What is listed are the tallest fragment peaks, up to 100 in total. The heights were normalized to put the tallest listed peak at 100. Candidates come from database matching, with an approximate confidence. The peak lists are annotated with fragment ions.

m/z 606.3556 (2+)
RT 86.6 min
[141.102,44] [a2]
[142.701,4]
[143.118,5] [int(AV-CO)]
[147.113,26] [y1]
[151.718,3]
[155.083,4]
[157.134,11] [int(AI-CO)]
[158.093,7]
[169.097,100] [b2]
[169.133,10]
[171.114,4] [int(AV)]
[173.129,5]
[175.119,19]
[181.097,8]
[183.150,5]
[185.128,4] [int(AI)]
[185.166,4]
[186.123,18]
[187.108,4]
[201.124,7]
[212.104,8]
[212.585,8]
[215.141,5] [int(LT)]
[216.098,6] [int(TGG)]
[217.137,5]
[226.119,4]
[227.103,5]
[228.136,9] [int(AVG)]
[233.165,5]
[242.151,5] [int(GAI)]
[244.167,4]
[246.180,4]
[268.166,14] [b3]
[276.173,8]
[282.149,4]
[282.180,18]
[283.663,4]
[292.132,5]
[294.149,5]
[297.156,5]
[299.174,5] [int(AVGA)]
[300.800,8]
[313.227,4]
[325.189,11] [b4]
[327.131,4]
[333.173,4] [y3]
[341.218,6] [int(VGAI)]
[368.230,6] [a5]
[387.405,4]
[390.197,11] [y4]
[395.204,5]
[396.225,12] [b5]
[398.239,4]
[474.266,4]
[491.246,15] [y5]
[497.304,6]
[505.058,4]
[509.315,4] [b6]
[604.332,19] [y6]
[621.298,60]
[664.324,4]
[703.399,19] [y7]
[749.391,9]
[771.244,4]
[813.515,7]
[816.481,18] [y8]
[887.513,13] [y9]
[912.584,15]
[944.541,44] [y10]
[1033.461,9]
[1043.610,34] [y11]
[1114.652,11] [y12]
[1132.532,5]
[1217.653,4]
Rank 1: PAVGAIVLTGGEK
Conf.: very high
Chemical formula: C54H94N14O17
Monoisotopic mass: 1210.6921 Da
Error: +3.7 ppm
Explained intensity: 57%
Backbone bonds with an ion: 11 of 12
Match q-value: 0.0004
Protein match: Enoyl-CoA hydratase, mitochondrial (Echs1, P14604)
Location: 80-92
Protein's organism: Rattus norvegicus
Precursor neutral mass: 1210.697 Da

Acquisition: Source organism: Rattus norvegicus. Sample details: strain: Sprague-Dawley; material: liver; treatment: none (standard diet alone); dose: 0 mg/kg body weight; medium: standard diet; time: 12 weeks. Proteolytic enzyme: trypsin. Instrument: Q Exactive, HCD.